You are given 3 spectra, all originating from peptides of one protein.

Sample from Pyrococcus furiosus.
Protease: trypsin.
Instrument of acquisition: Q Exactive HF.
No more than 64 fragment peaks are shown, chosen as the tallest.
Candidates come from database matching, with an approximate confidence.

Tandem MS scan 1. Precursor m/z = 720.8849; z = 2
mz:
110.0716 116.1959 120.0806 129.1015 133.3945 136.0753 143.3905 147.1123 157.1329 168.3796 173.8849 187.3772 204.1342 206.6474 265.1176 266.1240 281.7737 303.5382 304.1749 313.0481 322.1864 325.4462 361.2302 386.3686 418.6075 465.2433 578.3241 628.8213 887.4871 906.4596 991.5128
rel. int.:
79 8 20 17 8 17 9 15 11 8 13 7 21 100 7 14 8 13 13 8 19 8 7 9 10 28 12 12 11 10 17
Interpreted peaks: 110.0716 is imm H, 120.0806 is imm F, 129.1015 is y1-H2O, 147.1123 is y1, 157.1329 is a2, 204.1342 is y2, 266.1240 is HQ internal, 304.1749 is b3-H2O, 322.1864 is b3, 465.2433 is y5, 578.3241 is y6, 628.8213 is y12(2+), 991.5128 is y10
Potential peptides:
1) AIHQENAVLGGFGK (99%)

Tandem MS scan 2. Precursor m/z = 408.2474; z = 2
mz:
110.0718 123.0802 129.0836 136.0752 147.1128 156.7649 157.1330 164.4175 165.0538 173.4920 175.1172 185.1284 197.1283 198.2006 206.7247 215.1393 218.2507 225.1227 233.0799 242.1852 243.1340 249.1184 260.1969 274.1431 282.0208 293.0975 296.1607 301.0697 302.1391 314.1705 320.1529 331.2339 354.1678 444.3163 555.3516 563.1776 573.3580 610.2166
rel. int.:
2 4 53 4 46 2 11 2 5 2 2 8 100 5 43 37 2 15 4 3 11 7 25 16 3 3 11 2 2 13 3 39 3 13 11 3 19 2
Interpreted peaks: 147.1128 is y1, 157.1330 is IA-CO internal, 185.1284 is IA internal, 215.1393 is a2, 225.1227 is b2-H2O, 242.1852 is y2-H2O, 243.1340 is b2, 260.1969 is y2, 296.1607 is EIA-H2O internal, 314.1705 is EIA internal, 331.2339 is y3, 354.1678 is b3-H2O, 444.3163 is y4, 555.3516 is y5-H2O, 573.3580 is y5
Potential peptides:
1) EIEIALK (99%)

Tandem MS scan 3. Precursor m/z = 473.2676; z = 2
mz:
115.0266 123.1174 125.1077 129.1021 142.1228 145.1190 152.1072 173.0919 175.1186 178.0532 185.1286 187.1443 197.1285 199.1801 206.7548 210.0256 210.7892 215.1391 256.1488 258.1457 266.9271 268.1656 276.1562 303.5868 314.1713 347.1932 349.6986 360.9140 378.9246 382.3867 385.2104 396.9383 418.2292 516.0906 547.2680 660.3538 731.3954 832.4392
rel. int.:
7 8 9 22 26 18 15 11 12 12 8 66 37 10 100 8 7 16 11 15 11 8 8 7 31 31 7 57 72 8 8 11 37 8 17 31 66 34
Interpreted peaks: 129.1021 is y1-H2O, 173.0919 is TA internal, 185.1286 is AL internal, 187.1443 is a2, 197.1285 is b2-H2O, 215.1391 is b2, 258.1457 is y2-H2O, 268.1656 is b3-H2O, 276.1562 is y2, 314.1713 is ALE internal, 347.1932 is y3, 385.2104 is ALEA internal, 418.2292 is y4, 547.2680 is y5, 660.3538 is y6, 731.3954 is y7, 832.4392 is y8
Potential peptides:
1) LTALEAAEK (99%)

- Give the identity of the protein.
  Sulfhydrogenase 1 subunit alpha (hydA, E7FI44).

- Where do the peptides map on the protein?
  LTALEAAEK (74-82), EIEIALK (136-142), AIHQENAVLGGFGK (158-171).

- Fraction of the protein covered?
  The coverage comes to 30 of 428 residues, or 7%.